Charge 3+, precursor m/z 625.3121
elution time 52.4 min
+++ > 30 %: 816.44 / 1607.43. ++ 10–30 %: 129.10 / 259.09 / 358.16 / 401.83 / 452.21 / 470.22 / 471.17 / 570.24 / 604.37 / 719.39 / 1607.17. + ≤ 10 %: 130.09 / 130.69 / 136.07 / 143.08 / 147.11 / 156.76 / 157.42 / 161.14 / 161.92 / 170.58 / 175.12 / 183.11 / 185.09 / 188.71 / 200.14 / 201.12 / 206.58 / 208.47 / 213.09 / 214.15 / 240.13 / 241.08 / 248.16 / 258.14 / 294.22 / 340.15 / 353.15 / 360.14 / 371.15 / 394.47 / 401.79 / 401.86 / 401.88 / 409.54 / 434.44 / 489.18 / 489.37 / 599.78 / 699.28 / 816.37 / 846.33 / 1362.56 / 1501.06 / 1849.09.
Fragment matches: 816.44 [y(8)], 570.24 [b(5)-18], 470.22 [internal-PDGTV], 471.17 [b(4)-18], 129.10 [y(1)-18], 259.09 [internal-EE], 719.39 [y(7)], 604.37 [y(6)], 358.16 [internal-EEV], 489.18 [b(4)], 371.15 [internal-PDGT], 213.09 [b(2)-18], 846.33 [b(7)], 130.09 [y(1)-17], 201.12 [internal-TV], 241.08 [internal-EE-18], 183.11 [internal-TV-18], 699.28 [b(6)-18], 147.11 [y(1)], 248.16 [y(2)], 258.14 [internal-GTV], 360.14 [b(3)], 340.15 [internal-EEV-18], 240.13 [internal-GTV-18]
Best candidate: ETEEVEEVLPDGTVVTK
Reliability: secure
Mods: none | Theoretical neutral mass: 1872.9204 Da | Share of listed intensity explained: 59% | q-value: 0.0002 | Observed mass: 1872.914 Da

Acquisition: The sample was obtained from Schistosoma mansoni. Sample conditions: material: esophageal fragment of adult worm; time: adult, 45 days after mouse infection. Digestion enzyme: trypsin. Acquisition was done on Q Exactive HF.